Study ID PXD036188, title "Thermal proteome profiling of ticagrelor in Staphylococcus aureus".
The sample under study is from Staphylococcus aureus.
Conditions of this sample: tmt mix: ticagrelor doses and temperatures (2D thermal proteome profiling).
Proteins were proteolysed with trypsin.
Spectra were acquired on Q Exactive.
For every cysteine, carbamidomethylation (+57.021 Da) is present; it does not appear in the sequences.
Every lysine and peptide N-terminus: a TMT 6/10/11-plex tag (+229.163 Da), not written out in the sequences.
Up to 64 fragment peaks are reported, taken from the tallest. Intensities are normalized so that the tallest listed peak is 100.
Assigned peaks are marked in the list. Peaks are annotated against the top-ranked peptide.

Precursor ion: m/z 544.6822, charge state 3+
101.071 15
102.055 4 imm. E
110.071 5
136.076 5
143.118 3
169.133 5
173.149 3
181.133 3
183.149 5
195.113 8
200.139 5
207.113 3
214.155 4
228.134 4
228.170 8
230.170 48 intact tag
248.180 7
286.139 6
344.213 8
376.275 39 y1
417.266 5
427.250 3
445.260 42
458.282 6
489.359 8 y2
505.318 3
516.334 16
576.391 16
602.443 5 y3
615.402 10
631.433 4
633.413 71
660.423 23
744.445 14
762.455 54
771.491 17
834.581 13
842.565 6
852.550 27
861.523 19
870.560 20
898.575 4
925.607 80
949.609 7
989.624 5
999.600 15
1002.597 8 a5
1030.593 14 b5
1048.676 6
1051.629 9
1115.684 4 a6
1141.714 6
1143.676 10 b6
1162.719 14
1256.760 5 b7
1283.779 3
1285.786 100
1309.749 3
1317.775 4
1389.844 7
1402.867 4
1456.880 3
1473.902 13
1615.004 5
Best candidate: EKANELLK
P(correct): 0.90
PTMs: only the fixed ones; Molecular formula: C65[13C]12H133N14[15N]3O20; Calculated monoisotopic mass: 1631.0226 Da; Mass error: +1.3 ppm; Matched intensity: 16%; Bonds covered: 3 of 7; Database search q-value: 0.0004; Protein: Fructose-bisphosphate aldolase class 1 (fda, P67472); Taxon: Staphylococcus aureus; Precursor neutral mass: 1631.025 Da; Residues the ladder does not order: E1-E5